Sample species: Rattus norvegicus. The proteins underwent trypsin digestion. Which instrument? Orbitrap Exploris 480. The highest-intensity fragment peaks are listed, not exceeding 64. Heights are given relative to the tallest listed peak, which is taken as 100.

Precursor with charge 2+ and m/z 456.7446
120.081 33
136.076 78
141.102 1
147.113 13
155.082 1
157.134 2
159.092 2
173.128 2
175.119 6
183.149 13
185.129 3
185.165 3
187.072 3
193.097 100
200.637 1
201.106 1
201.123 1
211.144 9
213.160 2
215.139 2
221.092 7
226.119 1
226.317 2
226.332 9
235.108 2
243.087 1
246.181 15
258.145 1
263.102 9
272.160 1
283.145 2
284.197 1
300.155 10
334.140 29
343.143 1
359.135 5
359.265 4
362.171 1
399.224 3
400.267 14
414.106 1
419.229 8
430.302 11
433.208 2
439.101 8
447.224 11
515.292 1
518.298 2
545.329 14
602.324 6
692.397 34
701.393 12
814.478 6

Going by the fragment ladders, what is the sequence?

The precursor ion (m/z 456.7446, charge 2+) has a neutral mass of 911.475 Da.

y ladder as read from the C-terminus, with water plus a proton (19.018) as the base:
y1 147.113: +128.095 = K
y2 246.181: +99.068 = V
y3 359.265: +113.084 = L/I
y4 430.302: +71.037 = A
y5 545.329: +115.027 = D
y6 692.397: +147.068 = F
Step from the final y ion to the whole peptide (MH+): 220.08 = perhaps G + Y (order unknown)

Together the steps give [220.08]FDALVK, with each open stretch written as its mass. Leu and Ile weigh the same, so both are written L.

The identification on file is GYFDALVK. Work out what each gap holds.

- GY: calculated 220.085, observed 220.08
The peptide's calculated mass is 911.475 Da.

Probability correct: 0.99
Interpreted peaks:
* 147.113 = y1
* 246.181 = y2
* 359.265 = y3
* 430.302 = y4
* 545.329 = y5
* 692.397 = y6
* 221.092 = b2
* 419.229 = y7-H2O 2+
* 193.097 = a2
* 157.134 = internal AL-CO
* 185.129 = internal AL
* 185.165 = internal LV-CO
* 187.072 = internal DA
* 213.160 = internal LV
* 235.108 = internal FD-CO
* 263.102 = internal FD
* 284.197 = internal ALV
* 300.155 = internal DAL
* 334.140 = internal FDA
* 399.224 = internal DALV
* 447.224 = internal FDAL
* 120.081 = immonium F
* 136.076 = immonium Y